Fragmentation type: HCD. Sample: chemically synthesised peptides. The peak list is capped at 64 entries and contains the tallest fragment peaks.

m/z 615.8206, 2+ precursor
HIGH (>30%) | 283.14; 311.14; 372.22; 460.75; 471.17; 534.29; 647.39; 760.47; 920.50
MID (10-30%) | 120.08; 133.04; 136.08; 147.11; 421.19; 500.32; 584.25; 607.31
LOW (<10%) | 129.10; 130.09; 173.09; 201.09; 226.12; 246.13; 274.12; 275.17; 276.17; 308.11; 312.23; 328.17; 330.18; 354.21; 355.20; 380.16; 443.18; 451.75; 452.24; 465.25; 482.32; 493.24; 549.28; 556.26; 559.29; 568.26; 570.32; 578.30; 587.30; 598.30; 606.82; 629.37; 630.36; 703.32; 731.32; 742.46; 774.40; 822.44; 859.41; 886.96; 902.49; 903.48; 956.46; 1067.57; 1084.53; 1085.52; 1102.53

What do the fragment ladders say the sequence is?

Neutral precursor mass: 1229.627 Da, from m/z 615.8206 at charge 2+.

With water plus a proton (19.018) as the starting point, the y ladder from the C-terminus reads:
y1 147.11: +128.09 = K
y2 275.17: +128.06 = Q
y3 372.22: +97.05 = P
y4 500.32: +128.10 = K
y5 647.39: +147.07 = F
y6 760.47: +113.08 = L/I
y7 920.50: +160.03 = C(+57.02)
y8 1067.57: +147.07 = F
Interval from the last y ion to the full peptide (MH+): 163.06 = Y

b series, read from the N-terminus, beginning at a proton (1.007):
b2 311.14: +310.13 = a gap that may be F + Y (this step gives no order)
b3 471.17: +160.03 = C(+57.02)
b4 584.25: +113.08 = L/I
b5 731.32: +147.07 = F
b6 859.41: +128.09 = K
b7 956.46: +97.05 = P
b8 1084.53: +128.07 = Q
Subtracting water and the last b ion from MH+: 128.09 = K

Assigned peptide YFC[Carbamidomethyl]LFKPQK, theoretical mass 1229.627 Da. The ladders do not distinguish L from I.

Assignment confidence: 0.99
What each peak is: 920.50 (y7), 283.14 (a2), 460.75 (y7(2+)), 534.29 (y8(2+)), 647.39 (y5), 760.47 (y6), 372.22 (y3), 471.17 (b3), 311.14 (b2), 136.08 (imm(Y)), 500.32 (y4), 133.04 (imm(C(cam))), 147.11 (y1), 584.25 (b4), 421.19 (int. FC[Carbamidomethyl]L), 120.08 (imm(F)), 607.31 (precursor-17(2+)), 1067.57 (y8), 1084.53 (b8), 731.32 (b5), 703.32 (a5), 276.17 (int. FK), 903.48 (y7-17), 246.13 (int. C[Carbamidomethyl]L-28), 129.10 (y1-18), 274.12 (int. C[Carbamidomethyl]L), 226.12 (int. PQ), 452.24 (y7-17(2+)), 308.11 (int. FC[Carbamidomethyl]), 443.18 (a3), 130.09 (y1-17), 568.26 (int. FC[Carbamidomethyl]LF), 630.36 (y5-17), 354.21 (y3-18), 859.41 (b6), 355.20 (y3-17), 275.17 (y2), 556.26 (a4), 956.46 (b7), 606.82 (precursor-18(2+))